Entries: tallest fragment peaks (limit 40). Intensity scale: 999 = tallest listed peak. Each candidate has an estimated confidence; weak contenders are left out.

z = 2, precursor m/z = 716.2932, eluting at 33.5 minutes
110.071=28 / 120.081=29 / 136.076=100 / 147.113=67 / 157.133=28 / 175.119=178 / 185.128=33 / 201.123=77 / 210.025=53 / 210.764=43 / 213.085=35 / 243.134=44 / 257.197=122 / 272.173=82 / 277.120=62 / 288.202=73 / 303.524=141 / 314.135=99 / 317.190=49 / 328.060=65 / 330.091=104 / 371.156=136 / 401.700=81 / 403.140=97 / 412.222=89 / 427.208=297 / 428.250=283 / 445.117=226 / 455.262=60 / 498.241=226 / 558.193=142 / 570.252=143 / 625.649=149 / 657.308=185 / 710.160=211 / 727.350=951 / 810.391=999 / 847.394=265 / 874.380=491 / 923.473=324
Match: C[+39.9949]WDIM[+15.9949]TQAHDR, 0.75
Neutral mass: 1430.572 Da
Peak assignments: 175.119 = y1; 427.208 = y3; 498.241 = y4; 727.350 = y6; 874.380 = y7; 330.091 = b2; 445.117 = b3; 558.193 = b4; 923.473 = y8-CH4SO; 110.071 = immonium H

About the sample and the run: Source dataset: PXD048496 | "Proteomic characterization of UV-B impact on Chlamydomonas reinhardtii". organism=Chlamydomonas reinhardtii. Conditions of this sample: material: cells, membrane-enriched pellet; treatment: control (UV-B blocked); time: 16 h; medium: High Salt Medium. Protein digestion was performed with trypsin. Spectra from Q Exactive HF.